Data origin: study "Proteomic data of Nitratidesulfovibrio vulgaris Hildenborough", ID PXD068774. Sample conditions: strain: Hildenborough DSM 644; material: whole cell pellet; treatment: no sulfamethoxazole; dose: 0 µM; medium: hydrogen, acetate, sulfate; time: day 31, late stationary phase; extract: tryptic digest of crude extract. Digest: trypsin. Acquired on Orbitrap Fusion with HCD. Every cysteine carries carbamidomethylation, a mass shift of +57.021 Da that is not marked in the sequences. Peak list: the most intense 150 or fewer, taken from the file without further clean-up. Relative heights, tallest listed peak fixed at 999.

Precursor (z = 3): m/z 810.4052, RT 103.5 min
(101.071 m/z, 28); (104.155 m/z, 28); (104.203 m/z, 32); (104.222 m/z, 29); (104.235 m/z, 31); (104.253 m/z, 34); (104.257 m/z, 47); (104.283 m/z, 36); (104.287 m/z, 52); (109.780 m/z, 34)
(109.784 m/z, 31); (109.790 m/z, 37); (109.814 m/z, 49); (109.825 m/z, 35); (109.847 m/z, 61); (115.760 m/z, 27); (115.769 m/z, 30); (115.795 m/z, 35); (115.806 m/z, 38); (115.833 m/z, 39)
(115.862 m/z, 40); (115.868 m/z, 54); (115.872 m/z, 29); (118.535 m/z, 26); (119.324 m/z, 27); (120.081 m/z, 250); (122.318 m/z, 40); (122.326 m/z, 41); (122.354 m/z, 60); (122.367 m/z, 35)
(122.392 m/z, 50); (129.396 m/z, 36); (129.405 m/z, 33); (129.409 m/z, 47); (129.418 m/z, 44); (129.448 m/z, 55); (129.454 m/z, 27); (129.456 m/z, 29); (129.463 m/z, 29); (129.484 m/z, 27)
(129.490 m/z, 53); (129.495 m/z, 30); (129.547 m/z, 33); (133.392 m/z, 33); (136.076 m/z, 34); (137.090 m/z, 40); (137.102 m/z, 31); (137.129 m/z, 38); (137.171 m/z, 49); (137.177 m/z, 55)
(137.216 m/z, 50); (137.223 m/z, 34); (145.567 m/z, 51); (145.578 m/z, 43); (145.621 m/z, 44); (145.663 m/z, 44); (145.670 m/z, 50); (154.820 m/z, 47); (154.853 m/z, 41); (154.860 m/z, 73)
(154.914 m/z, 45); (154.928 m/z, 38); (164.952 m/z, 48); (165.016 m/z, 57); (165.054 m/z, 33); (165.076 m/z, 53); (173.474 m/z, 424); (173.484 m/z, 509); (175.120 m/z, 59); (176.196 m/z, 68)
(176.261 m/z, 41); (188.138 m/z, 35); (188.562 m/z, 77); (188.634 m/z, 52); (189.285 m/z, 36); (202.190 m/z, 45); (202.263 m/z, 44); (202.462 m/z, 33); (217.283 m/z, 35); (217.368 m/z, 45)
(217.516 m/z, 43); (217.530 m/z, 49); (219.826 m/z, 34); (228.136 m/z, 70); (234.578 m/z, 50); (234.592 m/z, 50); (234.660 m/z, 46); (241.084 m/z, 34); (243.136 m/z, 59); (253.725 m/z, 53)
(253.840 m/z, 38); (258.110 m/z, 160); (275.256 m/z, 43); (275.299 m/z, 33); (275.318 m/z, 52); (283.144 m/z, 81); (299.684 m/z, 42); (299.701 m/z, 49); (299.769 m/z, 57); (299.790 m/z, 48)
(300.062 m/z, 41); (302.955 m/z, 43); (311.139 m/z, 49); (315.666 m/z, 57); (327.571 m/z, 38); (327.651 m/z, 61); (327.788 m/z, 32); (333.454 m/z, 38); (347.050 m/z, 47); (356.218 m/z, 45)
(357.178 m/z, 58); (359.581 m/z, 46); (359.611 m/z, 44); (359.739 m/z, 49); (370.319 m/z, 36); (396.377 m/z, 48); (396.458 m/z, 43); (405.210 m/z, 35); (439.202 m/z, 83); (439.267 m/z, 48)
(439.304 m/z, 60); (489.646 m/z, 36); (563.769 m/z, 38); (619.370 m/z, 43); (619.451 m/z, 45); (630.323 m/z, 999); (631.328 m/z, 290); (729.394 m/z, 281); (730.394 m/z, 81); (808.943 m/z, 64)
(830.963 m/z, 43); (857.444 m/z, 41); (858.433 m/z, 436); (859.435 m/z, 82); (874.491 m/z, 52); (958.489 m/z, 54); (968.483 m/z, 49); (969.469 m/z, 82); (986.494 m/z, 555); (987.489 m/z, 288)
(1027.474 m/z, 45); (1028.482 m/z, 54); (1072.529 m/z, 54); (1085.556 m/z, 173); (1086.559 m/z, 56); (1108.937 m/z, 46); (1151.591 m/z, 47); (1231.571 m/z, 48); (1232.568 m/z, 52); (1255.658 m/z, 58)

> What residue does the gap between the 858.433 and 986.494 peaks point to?
Peak-to-peak difference 128.061; matches glutamine (Q), residue mass 128.059.

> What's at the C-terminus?
Residue: arginine (R).

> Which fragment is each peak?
[(175.120, "y1"), (405.210, "y3"), (630.323, "y5"), (315.666, "y5^2"), (729.394, "y6"), (858.433, "y7"), (986.494, "y8"), (1085.556, "y9"), (1255.658, "y11"), (311.139, "b2"), (439.202, "b3"), (1027.474, "b9"), (1231.571, "b11"), (968.483, "y8-H2O"), (969.469, "y8-NH3"), (857.444, "y15-H2O^2"), (283.144, "a2"), (228.136, "VQ internal"), (243.136, "EL internal"), (258.110, "QE internal"), (357.178, "VQE internal"), (101.071, "Imm-Q"), (120.081, "Imm-F"), (136.076, "Imm-Y"), (631.328, "y5 13C"), (730.394, "y6 13C"), (859.435, "y7 13C"), (987.489, "y8 13C"), (1028.482, "b9 13C"), (1086.559, "y9 13C"), (1232.568, "b11 13C")]

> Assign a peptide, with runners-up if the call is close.
* FYQASTSELFGLVQEVPQTER - 99%

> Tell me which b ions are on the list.
b2, b3, b9 and b11.

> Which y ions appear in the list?
y1, y3, y5, y6, y7, y8, y9 and y11.

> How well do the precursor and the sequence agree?
That is an error of +1.1 ppm, since the calculated m/z is 810.4043.